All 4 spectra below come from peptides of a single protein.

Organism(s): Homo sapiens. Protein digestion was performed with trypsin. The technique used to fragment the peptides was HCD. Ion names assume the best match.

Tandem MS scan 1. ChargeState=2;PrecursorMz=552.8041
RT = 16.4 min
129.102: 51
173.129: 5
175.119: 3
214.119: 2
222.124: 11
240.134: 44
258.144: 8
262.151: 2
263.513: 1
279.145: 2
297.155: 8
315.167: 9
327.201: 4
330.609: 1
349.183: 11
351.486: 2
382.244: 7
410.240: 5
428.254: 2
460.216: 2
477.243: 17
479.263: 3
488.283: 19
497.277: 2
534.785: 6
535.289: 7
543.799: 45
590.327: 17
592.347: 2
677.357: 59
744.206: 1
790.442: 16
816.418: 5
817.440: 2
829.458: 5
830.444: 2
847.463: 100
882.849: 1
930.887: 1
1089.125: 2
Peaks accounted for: y1 (175.119) | b2-H2O (240.134) | b2 (258.144) | y2 (262.151) | b3-H2O (297.155) | b3 (315.167) | y3 (349.183) | b4-H2O (410.240) | b4 (428.254) | y4-NH3 (460.216) | y4 (477.243) | y9++ (488.283) | b5-H2O (497.277) | precursor-H2O++ (543.799) | y5 (590.327) | y6 (677.357) | y7 (790.442) | y8-H2O (829.458) | y8-NH3 (830.444) | y8 (847.463)
Potential peptides:
- EKGLSLQSSR | confident

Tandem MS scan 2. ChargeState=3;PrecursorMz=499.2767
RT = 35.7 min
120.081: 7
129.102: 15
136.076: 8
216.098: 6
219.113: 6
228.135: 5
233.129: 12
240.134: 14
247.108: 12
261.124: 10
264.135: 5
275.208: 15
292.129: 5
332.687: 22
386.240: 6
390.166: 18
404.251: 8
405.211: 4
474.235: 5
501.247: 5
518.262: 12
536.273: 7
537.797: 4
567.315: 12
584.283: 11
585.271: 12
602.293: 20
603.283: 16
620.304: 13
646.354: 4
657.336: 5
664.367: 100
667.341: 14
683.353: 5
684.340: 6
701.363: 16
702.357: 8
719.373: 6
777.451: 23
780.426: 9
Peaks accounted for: y1-H2O (129.102) | Imm-Y (136.076) | internal NT (216.098) | internal LN (228.135) | internal PY-CO (233.129) | internal PY (261.124) | a2 (264.135) | y2 (275.208) | b2 (292.129) | y5++ (332.687) | y3-H2O (386.240) | internal PYE (390.166) | y3 (404.251) | b3 (405.211) | b4-H2O (501.247) | internal PYEK (518.262) | y9-NH3++ (537.797) | y4 (567.315) | b5-H2O (602.293) | b5-NH3 (603.283) | b5 (620.304) | y5-H2O (646.354) | y5 (664.367) | b6-H2O (701.363) | b6 (719.373) | y6 (777.451)
Potential peptides:
- QYLNTVIPYEKK | confident

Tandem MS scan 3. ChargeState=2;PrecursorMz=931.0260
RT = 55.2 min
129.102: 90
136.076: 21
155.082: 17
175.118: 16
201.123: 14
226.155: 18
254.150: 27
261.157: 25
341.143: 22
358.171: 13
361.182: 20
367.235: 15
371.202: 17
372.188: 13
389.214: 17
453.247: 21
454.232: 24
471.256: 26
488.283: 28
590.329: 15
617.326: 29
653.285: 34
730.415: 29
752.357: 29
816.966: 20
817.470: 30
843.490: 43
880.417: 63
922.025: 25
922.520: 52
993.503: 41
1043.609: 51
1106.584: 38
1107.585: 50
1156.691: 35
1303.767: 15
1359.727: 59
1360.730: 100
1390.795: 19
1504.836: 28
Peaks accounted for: y1-H2O (129.102) | a2 (201.123) | y2 (261.157) | y3-H2O (371.202) | y3-NH3 (372.188) | y3 (389.214) | b4-H2O (453.247) | b4-NH3 (454.232) | b4 (471.256) | y4 (488.283) | y5 (617.326) | y6 (730.415) | y14++ (816.966) | y14++ 13C (817.470) | y7 (843.490) | precursor-H2O++ (922.025) | precursor-NH3++ (922.520) | y9 (1043.609) | y10 (1156.691) | y11 (1303.767) | y12 (1390.795) | y13 (1504.836)
Potential peptides:
- EVKNSFITVLIEVQNK | confident

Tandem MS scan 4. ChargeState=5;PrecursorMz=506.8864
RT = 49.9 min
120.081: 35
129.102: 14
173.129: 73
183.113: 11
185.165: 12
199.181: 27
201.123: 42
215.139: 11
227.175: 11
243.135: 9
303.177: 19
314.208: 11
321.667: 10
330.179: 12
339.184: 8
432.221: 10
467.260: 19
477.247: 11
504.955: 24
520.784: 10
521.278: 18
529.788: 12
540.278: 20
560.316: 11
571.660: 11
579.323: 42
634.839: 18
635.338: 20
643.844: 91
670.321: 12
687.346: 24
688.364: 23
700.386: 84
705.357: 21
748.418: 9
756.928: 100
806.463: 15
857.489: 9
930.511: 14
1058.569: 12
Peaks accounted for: Imm-F (120.081) | internal LI-CO (199.181) | a2 (201.123) | internal IT (215.139) | internal LI (227.175) | internal IE (243.135) | y2 (303.177) | internal ITV (314.208) | internal KNS (330.179) | y3 (432.221) | y11+++ (467.260) | internal KNSF (477.247) | y12+++ (504.955) | y8-H2O++ (520.784) | y8-NH3++ (521.278) | y8++ (529.788) | b5-H2O (540.278) | y4 (560.316) | y14+++ (571.660) | y9++ (579.323) | y10-H2O++ (634.839) | y10-H2O++ 13C (635.338) | y10++ (643.844) | b6-H2O (687.346) | y11++ (700.386) | b6 (705.357) | y12-NH3++ (748.418) | y12++ (756.928) | y13++ (806.463) | y7 (930.511) | y8 (1058.569)
Potential peptides:
- EVKNSFITVLIEVQNKQKEQR | confident

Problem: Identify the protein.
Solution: Fasciculation and elongation protein zeta-1 (FEZ1, Q99689).

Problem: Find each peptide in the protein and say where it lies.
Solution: EVKNSFITVLIEVQNK (265-280), EVKNSFITVLIEVQNKQKEQR (265-285), EKGLSLQSSR (294-303), QYLNTVIPYEKK (340-351).

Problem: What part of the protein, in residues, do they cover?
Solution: Of 392 residues, they cover 43 (11%).